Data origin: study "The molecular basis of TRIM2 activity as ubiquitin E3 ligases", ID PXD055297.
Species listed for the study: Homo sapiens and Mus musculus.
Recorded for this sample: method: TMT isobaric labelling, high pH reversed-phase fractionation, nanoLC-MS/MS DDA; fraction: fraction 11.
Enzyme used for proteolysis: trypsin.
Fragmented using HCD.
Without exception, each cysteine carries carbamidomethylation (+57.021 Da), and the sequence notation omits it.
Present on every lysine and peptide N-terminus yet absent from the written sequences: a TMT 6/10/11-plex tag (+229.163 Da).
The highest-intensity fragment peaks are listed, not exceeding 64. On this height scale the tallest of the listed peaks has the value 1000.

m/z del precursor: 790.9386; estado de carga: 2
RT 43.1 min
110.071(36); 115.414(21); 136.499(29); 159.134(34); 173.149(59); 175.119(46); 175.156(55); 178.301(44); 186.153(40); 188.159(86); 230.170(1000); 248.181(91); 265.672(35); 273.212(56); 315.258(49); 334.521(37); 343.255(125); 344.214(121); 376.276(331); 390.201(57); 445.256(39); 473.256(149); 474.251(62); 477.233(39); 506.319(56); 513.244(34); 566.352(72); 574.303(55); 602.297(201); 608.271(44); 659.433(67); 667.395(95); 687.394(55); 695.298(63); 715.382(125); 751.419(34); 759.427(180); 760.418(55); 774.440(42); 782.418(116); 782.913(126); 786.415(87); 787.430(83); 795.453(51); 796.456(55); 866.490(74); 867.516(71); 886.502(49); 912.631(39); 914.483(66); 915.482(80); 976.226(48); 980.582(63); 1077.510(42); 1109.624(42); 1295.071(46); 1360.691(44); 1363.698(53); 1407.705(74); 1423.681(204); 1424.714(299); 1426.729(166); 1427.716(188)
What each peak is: [(230.170, "whole tag"), (376.276, "y1"), (602.297, "b3"), (473.256, "b2"), (782.913, "parent-NH3^2 isotope"), (715.382, "b4"), (344.214, "b1"), (782.418, "parent-NH3^2"), (667.395, "y3"), (786.415, "b5"), (866.490, "y5"), (566.352, "y2"), (914.483, "b6"), (574.303, "a3"), (795.453, "y4"), (445.256, "a2")]
Likeliest peptide: NEELAQTW[Trp->Kynurenin]K (very likely, 90%)
Modifications: oxidation to kynurenine on W8; Chemical formula: C64[13C]8H115N15[15N]2O22; Precursor error: +0.9 ppm; Share of listed intensity explained: 45%; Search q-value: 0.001; Measured neutral mass: 1579.863 Da; Order not fixed by the main ion series: none